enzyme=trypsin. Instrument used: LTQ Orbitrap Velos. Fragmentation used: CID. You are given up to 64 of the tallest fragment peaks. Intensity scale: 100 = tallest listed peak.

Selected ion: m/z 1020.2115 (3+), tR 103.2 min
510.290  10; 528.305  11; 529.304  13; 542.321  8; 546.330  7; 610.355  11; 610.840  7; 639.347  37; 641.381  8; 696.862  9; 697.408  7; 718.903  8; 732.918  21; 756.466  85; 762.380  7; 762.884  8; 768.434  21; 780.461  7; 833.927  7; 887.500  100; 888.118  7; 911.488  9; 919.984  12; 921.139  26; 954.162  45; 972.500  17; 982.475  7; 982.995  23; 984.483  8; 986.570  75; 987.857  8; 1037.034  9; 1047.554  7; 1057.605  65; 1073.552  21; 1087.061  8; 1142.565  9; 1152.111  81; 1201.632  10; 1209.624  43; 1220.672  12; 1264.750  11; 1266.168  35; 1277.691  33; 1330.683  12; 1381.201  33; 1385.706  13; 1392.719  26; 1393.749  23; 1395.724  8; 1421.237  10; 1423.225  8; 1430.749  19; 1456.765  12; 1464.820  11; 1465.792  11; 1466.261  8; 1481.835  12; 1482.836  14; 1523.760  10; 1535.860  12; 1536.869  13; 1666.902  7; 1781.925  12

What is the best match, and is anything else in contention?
{"VVVTEIDPIKGLEAAMDGYAVMPIKEAAK": "99%"}

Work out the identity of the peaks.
[(546.330, "y5"), (756.466, "y7"), (887.500, "y8"), (986.570, "y9"), (1057.605, "y10"), (529.304, "y10^2"), (1220.672, "y11"), (610.840, "y11^2"), (1277.691, "y12"), (639.347, "y12^2"), (1392.719, "y13"), (696.862, "y13^2"), (1523.760, "y14"), (762.380, "y14^2"), (982.995, "y19^2"), (1152.111, "y22^2"), (1209.624, "y23^2"), (1266.168, "y24^2"), (1330.683, "y25^2"), (1381.201, "y26^2"), (921.139, "y26^3"), (1430.749, "y27^2"), (954.162, "y27^3"), (528.305, "b5"), (641.381, "b6"), (1264.750, "b12"), (697.408, "b13^2"), (1464.820, "b14"), (732.918, "b14^2"), (1535.860, "b15"), (768.434, "b15^2"), (1666.902, "b16"), (1781.925, "b17"), (919.984, "b18^2"), (1037.034, "b20^2"), (1385.706, "b26^2"), (1421.237, "b27^2"), (1456.765, "b28^2"), (510.290, "b5-H2O"), (610.355, "internal PIKEAA"), (762.884, "y14^2+i"), (1536.869, "b15+i")]